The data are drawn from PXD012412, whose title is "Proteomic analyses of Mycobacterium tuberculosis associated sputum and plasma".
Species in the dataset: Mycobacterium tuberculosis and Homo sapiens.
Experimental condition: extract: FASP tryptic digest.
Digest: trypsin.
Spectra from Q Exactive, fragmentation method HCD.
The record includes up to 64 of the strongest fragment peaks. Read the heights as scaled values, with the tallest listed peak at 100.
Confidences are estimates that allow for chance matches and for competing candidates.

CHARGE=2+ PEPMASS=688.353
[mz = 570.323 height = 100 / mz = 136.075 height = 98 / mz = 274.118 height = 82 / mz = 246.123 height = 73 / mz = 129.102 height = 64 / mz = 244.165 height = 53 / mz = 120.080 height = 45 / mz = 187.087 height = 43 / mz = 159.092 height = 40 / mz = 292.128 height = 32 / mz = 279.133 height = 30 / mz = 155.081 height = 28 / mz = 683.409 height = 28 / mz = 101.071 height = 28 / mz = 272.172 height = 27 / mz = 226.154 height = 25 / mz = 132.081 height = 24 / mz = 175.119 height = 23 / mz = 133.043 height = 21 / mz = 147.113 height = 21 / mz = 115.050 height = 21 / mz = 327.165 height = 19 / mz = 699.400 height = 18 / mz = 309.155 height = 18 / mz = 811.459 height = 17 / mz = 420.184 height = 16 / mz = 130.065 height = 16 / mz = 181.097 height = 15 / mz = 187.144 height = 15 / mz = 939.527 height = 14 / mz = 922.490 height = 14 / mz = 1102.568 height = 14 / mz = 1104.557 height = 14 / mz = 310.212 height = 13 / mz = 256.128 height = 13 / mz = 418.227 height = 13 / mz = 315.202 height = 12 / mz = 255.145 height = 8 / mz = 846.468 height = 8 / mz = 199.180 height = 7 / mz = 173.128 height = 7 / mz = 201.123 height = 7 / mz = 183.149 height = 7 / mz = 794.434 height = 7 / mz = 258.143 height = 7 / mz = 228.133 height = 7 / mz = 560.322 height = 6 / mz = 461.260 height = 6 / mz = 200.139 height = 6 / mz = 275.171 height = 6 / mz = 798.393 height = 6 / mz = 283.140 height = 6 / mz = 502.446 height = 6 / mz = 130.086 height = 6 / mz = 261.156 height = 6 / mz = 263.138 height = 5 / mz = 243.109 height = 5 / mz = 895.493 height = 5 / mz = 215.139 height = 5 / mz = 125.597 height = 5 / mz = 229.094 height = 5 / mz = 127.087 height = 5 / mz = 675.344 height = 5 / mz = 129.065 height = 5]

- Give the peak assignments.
  - 147.113: y1 +K
- 244.165: y2 +P
- 315.202: y3 +A
- 570.323: y6 +PGT
- 683.409: y7 +L
- 811.459: y8 +Q
- 939.527: y9 +Q
- 274.118: b2 +SW
- 129.102: y1-H2O
- 130.086: y1-NH3
- 226.154: y2-H2O
- 794.434: y8-NH3
- 922.490: y9-NH3
- 461.260: y9-H2O^2+
- 246.123: a2
- 127.087: internal PG-CO
- 155.081: internal PG
- 256.128: internal PGT
- 292.128: internal YQ
- 327.165: internal PGTA
- 420.184: internal YQQ
- 101.071: immonium Q
- 136.075: immonium Y
- 159.092: immonium W

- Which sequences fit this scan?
  SWYQQLPGTAPK, probability 0.99

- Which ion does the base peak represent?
  The ion at m/z 570.323 is y6, corresponding to the last 6 residues (PGTAPK), charge 1+.